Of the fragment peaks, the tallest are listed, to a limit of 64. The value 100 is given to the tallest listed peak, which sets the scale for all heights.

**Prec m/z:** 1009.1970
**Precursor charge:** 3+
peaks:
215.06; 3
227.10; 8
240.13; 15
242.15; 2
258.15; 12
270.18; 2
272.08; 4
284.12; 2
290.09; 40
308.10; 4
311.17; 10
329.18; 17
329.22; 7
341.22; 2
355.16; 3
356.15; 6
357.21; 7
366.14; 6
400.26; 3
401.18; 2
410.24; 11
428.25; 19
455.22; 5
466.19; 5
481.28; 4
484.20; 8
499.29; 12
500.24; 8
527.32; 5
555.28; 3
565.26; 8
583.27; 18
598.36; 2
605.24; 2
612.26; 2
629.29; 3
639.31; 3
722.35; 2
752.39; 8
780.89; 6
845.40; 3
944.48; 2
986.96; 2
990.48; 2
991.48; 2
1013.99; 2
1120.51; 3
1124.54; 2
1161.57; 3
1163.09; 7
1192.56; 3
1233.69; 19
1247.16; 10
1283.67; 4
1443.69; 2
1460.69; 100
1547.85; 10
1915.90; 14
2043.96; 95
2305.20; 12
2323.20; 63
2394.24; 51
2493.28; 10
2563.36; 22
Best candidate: VSAVAVAPTSVHSSVGHTPIATVPAM(+57.02)PQEK, very low, 25% / VSAVAVAPTSVH(+57.02)SSVGHTPIATVPAMPQEK, very low, 5% / VSAVAVAPTSVHSSVGH(+57.02)TPIATVPAMPQEK, very low, 5%
Measured neutral mass: 3024.569 Da
Annotated peaks for the leading candidate:
240.13	b3-18
242.15	int. AVA
258.15	b3
270.18	int. VAV
329.18	int. SAVA
329.22	a4
341.22	int. AVAV
355.16	int. PQE
357.21	b4
400.26	a5
410.24	b5-18
428.25	b5
527.32	b6
598.36	b7

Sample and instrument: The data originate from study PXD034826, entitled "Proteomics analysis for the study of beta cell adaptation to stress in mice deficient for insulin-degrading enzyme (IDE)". The sample was obtained from Mus musculus. Sample conditions: strain: NOD; material: pancreatic islets. Enzymatic digestion was performed using trypsin. Instrument | timsTOF. These are deconvoluted peaks, so an ion of higher charge, the precursor included, can appear at its 1+ m/z.